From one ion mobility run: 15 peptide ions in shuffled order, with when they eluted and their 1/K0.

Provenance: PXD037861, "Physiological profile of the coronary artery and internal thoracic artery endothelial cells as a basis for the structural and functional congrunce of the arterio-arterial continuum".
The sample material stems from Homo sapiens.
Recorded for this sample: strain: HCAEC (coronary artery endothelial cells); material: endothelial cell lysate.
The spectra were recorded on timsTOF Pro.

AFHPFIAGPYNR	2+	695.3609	22.4	1.039
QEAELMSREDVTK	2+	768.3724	24.5	1.110
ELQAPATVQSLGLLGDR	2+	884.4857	22.9	1.153
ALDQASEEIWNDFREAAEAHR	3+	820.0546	37.3	1.066
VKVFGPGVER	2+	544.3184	13.2	0.901
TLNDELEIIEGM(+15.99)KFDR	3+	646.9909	31.3	0.943
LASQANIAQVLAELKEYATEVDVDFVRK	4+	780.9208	46.8	1.021
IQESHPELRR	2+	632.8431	7.9	0.975
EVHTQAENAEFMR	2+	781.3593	13.1	1.049
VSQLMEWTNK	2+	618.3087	21.7	0.937
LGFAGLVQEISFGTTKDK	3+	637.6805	37.7	0.914
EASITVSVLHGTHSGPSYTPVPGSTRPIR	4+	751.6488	22.3	1.053
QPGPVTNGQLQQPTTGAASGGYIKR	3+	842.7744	17.7	1.115
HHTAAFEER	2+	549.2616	6.7	0.886
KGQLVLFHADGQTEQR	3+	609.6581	15.8	0.887